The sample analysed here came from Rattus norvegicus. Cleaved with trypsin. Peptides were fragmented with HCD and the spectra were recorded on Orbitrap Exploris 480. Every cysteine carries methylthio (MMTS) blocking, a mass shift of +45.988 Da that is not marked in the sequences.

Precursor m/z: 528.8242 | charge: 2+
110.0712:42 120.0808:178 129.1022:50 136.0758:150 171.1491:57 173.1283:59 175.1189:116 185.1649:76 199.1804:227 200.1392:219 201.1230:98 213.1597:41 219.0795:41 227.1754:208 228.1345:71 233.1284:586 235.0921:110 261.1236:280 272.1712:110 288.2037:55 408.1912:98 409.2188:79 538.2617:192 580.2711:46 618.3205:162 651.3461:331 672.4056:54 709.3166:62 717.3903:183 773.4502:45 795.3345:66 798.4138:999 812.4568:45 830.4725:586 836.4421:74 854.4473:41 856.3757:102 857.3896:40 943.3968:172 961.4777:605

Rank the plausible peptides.
LLLVNSELR
Estimated probability: 99%
Next best: n/a

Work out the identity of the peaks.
[(175.1189, "y1"), (288.2037, "y2"), (618.3205, "y5"), (717.3903, "y6"), (830.4725, "y7"), (227.1754, "b2"), (812.4568, "y7-H2O"), (199.1804, "a2")]